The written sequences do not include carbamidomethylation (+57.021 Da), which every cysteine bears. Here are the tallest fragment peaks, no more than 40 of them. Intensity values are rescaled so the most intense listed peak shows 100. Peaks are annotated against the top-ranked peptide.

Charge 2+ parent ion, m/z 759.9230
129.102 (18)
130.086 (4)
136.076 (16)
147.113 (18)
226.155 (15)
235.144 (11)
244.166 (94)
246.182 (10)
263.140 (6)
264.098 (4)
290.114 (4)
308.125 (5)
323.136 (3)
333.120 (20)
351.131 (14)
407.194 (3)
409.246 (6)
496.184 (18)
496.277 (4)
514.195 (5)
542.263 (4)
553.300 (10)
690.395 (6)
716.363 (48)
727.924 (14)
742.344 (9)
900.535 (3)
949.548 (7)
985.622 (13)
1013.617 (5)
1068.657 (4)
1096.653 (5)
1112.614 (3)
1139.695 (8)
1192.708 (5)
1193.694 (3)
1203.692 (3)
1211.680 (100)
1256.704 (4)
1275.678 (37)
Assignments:
147.113  y1 +K
244.166  y2 +P
1256.704  y11
263.140  b2 +VY
690.395  b6
900.535  b8 +PL
1013.617  b9 +I
1275.678  b11 +M(+15.99)D
129.102  y1-H2O
130.086  y1-NH3
226.155  y2-H2O
1192.708  y11-CH4SO
1096.653  b10-CH4SO
1211.680  b11-CH4SO
235.144  a2
985.622  a9
727.924  parent-CH4SO++
136.076  Y immonium
1193.694  y11-CH4SO isotope
Match: VYTGIRPLIM(+15.99)DPK
How sure: confident
Chemical formula: C69H115N17O19S; Calculated mass: 1517.8276 Da; Matched intensity: 66%; Cleavages seen: 6 of 12; Precursor neutral mass: 1517.831 Da; Residues the ladder does not order: V1-Y2, T3-R6, P7-L8, M10-D11

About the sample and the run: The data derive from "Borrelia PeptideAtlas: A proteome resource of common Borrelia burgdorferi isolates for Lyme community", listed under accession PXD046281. Taxonomy: Borreliella burgdorferi. Experimental condition: run type: fraction series; strain: B31-5A4; extract: total proteome, high pH reversed-phase fractionation; fraction: fraction 12.